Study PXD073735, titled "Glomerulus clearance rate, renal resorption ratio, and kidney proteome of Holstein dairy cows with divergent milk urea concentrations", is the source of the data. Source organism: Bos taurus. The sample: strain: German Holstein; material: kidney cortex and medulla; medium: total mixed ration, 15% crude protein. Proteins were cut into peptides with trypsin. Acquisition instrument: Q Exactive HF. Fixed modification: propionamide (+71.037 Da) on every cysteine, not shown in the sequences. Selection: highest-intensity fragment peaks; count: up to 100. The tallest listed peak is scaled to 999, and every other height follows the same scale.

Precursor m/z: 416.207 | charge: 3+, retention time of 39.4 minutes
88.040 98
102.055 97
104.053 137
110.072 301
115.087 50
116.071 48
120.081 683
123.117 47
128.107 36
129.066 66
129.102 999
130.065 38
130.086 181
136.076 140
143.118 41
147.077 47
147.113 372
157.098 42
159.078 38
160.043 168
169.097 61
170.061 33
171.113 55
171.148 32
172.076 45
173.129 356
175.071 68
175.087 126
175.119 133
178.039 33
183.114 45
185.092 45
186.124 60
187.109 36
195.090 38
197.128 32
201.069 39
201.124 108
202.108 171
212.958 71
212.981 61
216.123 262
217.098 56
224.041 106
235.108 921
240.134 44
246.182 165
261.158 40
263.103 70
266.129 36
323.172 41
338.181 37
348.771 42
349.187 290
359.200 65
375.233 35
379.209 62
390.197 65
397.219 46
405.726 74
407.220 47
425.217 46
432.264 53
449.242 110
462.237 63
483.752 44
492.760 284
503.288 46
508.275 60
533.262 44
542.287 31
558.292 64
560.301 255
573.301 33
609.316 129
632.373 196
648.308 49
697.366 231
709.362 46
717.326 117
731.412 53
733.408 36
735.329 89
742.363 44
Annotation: 129.10 y1-18, 235.11 a2, 120.08 imm. F, 147.11 y1, 173.13 int SI-28, 110.07 imm. H, 349.19 y6^2, 492.76 y9^2, 560.30 y5, 697.37 y6, 130.09 y1-17, 449.24 y8^2, 201.12 int SI, 88.04 a1, 102.06 imm. E, 405.73 y7^2, 263.10 b2, 175.07 int SS, 390.20 y3, 171.11 int GI, 147.08 int SS-28, 425.22 int SSIH, 503.29 y4, 397.22 y7-17^2, 183.11 int SI-18, 483.75 y9-18^2, 143.12 int GI-28, 195.09 int HG, 130.07 y2-17^2, 338.18 int SIH, 542.29 y5-18
Best hit: DFSSIHGINEK (99%)
Modified residues: none | Share of listed intensity explained: 61% | Protein match: N-fatty-acyl-amino acid synthase/hydrolase PM20D1 (PM20D1, Q2T9M7) | Neutral mass: 1245.599 Da | Cleavage: one end was not made by the enzyme